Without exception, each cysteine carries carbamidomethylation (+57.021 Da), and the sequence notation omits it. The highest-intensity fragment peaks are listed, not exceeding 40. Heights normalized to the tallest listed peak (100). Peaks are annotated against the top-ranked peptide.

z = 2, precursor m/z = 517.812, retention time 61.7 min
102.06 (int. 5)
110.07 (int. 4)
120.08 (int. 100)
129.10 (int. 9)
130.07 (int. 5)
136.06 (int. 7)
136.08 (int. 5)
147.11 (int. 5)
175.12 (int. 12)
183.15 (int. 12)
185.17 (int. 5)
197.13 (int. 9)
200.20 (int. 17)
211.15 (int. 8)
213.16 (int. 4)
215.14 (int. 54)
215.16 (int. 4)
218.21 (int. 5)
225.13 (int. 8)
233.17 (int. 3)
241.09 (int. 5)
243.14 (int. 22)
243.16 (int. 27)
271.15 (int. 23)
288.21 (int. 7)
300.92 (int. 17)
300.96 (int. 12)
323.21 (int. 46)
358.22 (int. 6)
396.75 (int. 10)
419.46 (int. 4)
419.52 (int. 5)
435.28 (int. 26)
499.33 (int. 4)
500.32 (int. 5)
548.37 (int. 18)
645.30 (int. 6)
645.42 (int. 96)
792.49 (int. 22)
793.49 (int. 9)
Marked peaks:
m/z 175.12: y1 +R
m/z 288.21: y2 +I
m/z 435.28: y3 +F
m/z 548.37: y4 +I
m/z 645.42: y5 +P
m/z 323.21: y5^2
m/z 792.49: y6 +F
m/z 396.75: y6^2
m/z 243.14: b2 +EL
m/z 225.13: b2-18
m/z 102.06: a1
m/z 215.14: a2
m/z 183.15: PI-28 internal
m/z 211.15: PI internal
m/z 358.22: LFP internal
m/z 120.08: imm. F
Peptide matches: {"ELFPIFIR": "99%"}
Modified residues: none
Formula: C52H79N11O11
Calculated monoisotopic mass: 1033.5961 Da
Bonds covered: 6 of 7
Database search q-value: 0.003
Source protein: Gluconate kinase (gntK, A0A2X0QPB6)
Species: Brochothrix thermosphacta
Measured neutral mass: 1033.609 Da

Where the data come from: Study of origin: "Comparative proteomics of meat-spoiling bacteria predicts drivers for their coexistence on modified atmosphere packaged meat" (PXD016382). Sample details: material: bacterial cells; medium: meat simulation medium; time: exponential growth phase. The digestion used trypsin. The fragmentation method was HCD, and the measurements were made on Q Exactive HF-X.